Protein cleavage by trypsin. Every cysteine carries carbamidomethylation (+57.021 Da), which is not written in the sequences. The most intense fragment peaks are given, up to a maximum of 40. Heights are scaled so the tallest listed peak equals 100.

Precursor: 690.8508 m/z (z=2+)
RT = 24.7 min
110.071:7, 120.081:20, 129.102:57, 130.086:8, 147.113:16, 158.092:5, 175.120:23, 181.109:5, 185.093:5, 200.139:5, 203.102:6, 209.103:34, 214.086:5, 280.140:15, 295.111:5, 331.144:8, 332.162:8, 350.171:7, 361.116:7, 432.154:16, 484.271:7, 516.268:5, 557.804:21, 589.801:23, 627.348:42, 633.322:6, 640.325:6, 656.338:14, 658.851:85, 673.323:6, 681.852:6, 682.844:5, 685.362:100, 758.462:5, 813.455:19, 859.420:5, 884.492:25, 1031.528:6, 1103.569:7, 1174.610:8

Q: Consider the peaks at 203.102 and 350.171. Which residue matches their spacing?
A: Here the gap is 147.069, a match for phenylalanine (F) with its residue mass of 147.068.

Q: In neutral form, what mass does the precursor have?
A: The neutral mass is 1379.687 Da, from (m/z − 1.00728) × 2.

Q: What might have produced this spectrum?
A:
1. TTFM(+15.99)AKPGQVER | 99%

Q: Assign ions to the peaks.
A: [(120.081, "immonium F"), (158.092, "y1-17"), (175.120, "y1"), (185.093, "b2-18"), (203.102, "b2"), (332.162, "b3-18"), (350.171, "b3"), (484.271, "y9-64^2+"), (516.268, "y9^2+"), (557.804, "y10-64^2+"), (589.801, "y10^2+"), (640.325, "y11^2+"), (658.851, "prec-64^2+"), (685.362, "y6"), (813.455, "y7"), (884.492, "y8"), (1031.528, "y9")]

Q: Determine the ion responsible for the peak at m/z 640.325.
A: Peak m/z 640.325 -> y11^2+: the last 11 residues (TFMAKPGQVER), charge 2+.

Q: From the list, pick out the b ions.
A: b2 and b3.

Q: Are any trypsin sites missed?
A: There are none.

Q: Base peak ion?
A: You are looking at y6 at m/z 685.362, which corresponds to the last 6 residues (PGQVER), charge 1+.